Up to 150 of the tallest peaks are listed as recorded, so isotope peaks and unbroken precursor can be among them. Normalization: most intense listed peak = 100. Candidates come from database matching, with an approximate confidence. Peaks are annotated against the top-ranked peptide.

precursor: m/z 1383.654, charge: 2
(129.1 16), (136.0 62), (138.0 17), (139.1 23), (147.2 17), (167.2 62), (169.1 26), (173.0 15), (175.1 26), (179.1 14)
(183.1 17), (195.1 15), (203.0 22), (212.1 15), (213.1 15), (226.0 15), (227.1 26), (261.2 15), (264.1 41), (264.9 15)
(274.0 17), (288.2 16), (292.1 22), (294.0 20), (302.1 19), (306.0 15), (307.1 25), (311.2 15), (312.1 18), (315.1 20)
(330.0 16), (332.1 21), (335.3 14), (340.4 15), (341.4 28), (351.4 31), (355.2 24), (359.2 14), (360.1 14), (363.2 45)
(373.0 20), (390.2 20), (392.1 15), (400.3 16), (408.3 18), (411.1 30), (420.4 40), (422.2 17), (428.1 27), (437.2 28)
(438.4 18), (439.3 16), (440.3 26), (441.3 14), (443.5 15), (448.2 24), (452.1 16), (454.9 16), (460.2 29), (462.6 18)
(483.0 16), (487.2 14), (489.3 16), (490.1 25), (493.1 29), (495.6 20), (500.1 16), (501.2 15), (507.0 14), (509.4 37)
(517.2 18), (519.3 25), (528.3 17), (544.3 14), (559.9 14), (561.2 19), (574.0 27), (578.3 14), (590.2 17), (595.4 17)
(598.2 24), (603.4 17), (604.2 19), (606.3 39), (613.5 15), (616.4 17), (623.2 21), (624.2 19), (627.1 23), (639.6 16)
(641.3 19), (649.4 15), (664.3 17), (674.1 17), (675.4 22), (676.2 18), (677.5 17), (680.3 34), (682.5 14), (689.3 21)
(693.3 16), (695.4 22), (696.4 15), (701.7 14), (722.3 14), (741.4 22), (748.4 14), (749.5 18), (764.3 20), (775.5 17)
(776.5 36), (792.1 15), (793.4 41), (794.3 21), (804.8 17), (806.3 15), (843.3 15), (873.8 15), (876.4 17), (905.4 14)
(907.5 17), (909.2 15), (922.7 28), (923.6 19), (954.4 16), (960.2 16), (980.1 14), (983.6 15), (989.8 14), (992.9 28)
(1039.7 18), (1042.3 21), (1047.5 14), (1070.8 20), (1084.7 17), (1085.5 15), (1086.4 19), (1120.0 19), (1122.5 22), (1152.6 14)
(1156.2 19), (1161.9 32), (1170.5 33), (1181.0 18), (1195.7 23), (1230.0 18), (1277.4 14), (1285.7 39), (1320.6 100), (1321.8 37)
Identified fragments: -
Candidates: none found
Measured neutral mass: 2765.293 Da

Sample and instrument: Source species: Mus musculus. Measurements were performed with Orbitrap Fusion Lumos as the instrument. Fragment tolerance: 0.5 m/z.